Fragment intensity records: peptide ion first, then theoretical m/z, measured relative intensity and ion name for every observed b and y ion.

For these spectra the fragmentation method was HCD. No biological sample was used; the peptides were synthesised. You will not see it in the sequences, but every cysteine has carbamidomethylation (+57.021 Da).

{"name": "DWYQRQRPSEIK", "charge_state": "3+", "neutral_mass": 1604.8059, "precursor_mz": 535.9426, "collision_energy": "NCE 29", "peak_list": [[147.113, 20, "y1"], [260.197, 32, "y2"], [302.114, 3, "b2"], [429.246, 1, "y7(2+)"], [507.296, 1, "y8(2+)"], [517.252, 4, "b7(2+)"], [571.325, 1, "y9(2+)"], [573.324, 1, "y5"], [609.294, 2, "b9(2+)"], [652.857, 6, "y10(2+)"], [673.815, 100, "b10(2+)"], [730.357, 26, "b11(2+)"]]}

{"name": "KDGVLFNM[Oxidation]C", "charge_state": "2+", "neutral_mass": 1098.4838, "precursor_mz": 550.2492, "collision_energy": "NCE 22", "peak_list": [[179.048, 71, "y1"], [244.129, 21, "b2"], [326.084, 56, "y2"], [387.711, 4, "b7(2+)"], [400.219, 71, "b4"], [440.127, 100, "y3"], [461.229, 26, "b8(2+)"], [513.303, 98, "b5"], [587.195, 89, "y4"], [660.372, 90, "b6"], [700.279, 68, "y5"], [774.414, 42, "b7"], [856.369, 6, "y7"], [921.450, 66, "b8"]]}

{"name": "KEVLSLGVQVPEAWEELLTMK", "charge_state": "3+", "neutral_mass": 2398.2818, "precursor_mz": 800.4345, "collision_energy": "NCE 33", "peak_list": [[147.113, 33, "y1"], [258.145, 10, "b2"], [278.153, 10, "y2"], [357.213, 16, "b3"], [379.201, 27, "y3"], [413.755, 8, "b8(2+)"], [470.297, 16, "b4"], [492.285, 14, "y4"], [670.413, 14, "b6"], [673.837, 57, "y11(2+)"], [727.435, 61, "b7"], [734.412, 18, "y6"], [826.503, 43, "b8"], [863.454, 20, "y7"], [954.562, 77, "b9"], [1049.534, 25, "y8"], [1053.630, 46, "b10"], [1120.571, 28, "y9"], [1249.613, 16, "y10"], [1346.666, 100, "y11"]]}

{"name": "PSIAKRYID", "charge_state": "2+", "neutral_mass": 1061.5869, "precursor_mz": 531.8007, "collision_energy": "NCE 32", "peak_list": [[134.045, 12, "y1"], [185.092, 69, "b2"], [298.176, 21, "b3"], [383.216, 12, "y6(2+)"], [465.282, 39, "b8(2+)"], [483.274, 48, "y8(2+)"], [566.293, 17, "y4"], [694.388, 30, "y5"], [765.425, 94, "y6"], [878.509, 59, "y7"], [965.541, 100, "y8"]]}

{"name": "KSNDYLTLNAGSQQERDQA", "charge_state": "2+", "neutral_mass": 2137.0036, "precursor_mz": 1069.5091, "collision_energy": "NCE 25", "peak_list": [[216.134, 3, "b2"], [218.114, 2, "y2"], [330.177, 6, "b3"], [445.204, 74, "b4"], [489.242, 20, "y4"], [608.267, 20, "b5"], [618.284, 13, "y5"], [721.352, 46, "b6"], [746.343, 14, "y6"], [822.399, 25, "b7"], [874.401, 14, "y7"], [903.442, 18, "b16(2+)"], [935.483, 43, "b8"], [960.956, 100, "b17(2+)"], [961.433, 47, "y8"], [961.946, 7, "y17(2+)"], [1005.462, 28, "y18(2+)"], [1018.455, 52, "y9"], [1024.985, 52, "b18(2+)"], [1049.526, 20, "b9"], [1089.492, 39, "y10"], [1120.563, 23, "b10"], [1177.585, 5, "b11"], [1203.535, 53, "y11"], [1316.619, 21, "y12"], [1392.675, 5, "b13"], [1417.667, 24, "y13"]]}

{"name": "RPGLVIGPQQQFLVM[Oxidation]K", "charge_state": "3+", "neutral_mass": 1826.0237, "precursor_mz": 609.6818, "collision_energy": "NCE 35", "peak_list": [[147.113, 82, "y1"], [294.148, 55, "y2"], [347.224, 14, "b7(2+)"], [393.217, 30, "y3"], [424.267, 24, "b4"], [506.301, 31, "y4"], [523.335, 61, "b5"], [523.809, 7, "b10(2+)"], [596.313, 11, "y10(2+)"], [636.419, 50, "b6"], [653.369, 29, "y5"], [693.441, 100, "b7"], [702.389, 12, "y12(2+)"], [781.428, 15, "y6"], [909.486, 17, "y7"], [918.552, 10, "b9"]]}

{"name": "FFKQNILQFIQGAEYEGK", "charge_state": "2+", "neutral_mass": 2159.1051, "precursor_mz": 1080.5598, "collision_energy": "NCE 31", "peak_list": [[147.113, 8, "y1"], [204.134, 62, "y2"], [295.144, 18, "b2"], [333.177, 30, "y3"], [423.239, 14, "b3"], [496.240, 64, "y4"], [551.298, 53, "b4"], [625.283, 41, "y5"], [665.341, 29, "b5"], [696.320, 16, "y6"], [753.341, 100, "y7"], [778.425, 55, "b6"], [881.400, 60, "y8"], [891.509, 35, "b7"], [933.491, 60, "y16(2+)"], [994.484, 57, "y9"], [1007.026, 9, "y17(2+)"], [1019.567, 23, "b8"], [1141.552, 68, "y10"], [1166.636, 18, "b9"], [1269.611, 55, "y11"], [1279.720, 19, "b10"], [1382.695, 77, "y12"], [1407.778, 12, "b11"], [1495.779, 15, "y13"], [1535.837, 2, "b13"], [1609.822, 19, "y14"], [1664.880, 2, "b14"], [1737.881, 6, "y15"]]}

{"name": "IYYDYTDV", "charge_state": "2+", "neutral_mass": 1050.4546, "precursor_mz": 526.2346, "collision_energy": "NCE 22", "peak_list": [[118.086, 20, "y1"], [277.155, 100, "b2"], [440.218, 6, "b3"], [555.245, 7, "b4"], [718.308, 6, "b5"], [775.314, 5, "y6"], [934.383, 12, "b7"]]}

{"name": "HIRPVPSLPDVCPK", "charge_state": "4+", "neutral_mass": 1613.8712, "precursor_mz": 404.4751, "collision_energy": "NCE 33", "peak_list": [[147.113, 30, "y1"], [204.129, 5, "b3(2+)"], [234.147, 3, "b6(3+)"], [244.166, 78, "y2"], [251.150, 9, "b2"], [252.656, 3, "b4(2+)"], [302.190, 36, "b5(2+)"], [350.716, 39, "b6(2+)"], [358.176, 54, "y6(2+)"], [394.232, 100, "b7(2+)"], [404.196, 84, "y3"], [407.251, 8, "b3"], [450.774, 12, "b8(2+)"], [503.265, 30, "y4"], [556.814, 2, "b10(2+)"], [603.373, 42, "b5"], [618.292, 54, "y5"], [715.344, 32, "y6"], [787.457, 34, "b7"], [900.541, 3, "b8"]]}